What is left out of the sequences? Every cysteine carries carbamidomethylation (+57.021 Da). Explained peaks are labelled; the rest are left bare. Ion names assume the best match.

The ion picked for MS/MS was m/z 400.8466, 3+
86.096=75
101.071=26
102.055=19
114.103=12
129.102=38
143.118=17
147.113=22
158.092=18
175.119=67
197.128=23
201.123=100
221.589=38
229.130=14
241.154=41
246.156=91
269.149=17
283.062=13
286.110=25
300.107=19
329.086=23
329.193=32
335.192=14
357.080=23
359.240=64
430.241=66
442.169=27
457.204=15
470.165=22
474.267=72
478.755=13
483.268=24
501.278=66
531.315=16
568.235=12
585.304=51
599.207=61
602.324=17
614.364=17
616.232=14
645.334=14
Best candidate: unidentified
Precursor neutral mass: 1199.518 Da

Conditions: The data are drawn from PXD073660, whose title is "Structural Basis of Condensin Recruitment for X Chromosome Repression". Sample species: Caenorhabditis elegans. The sample: treatment: BS3 cross-linking; dose: 0.5 mM BS3; extract: in-gel trypsin digest of cross-linked bands. Proteins were cut into peptides with trypsin. MS used: Orbitrap Ascend.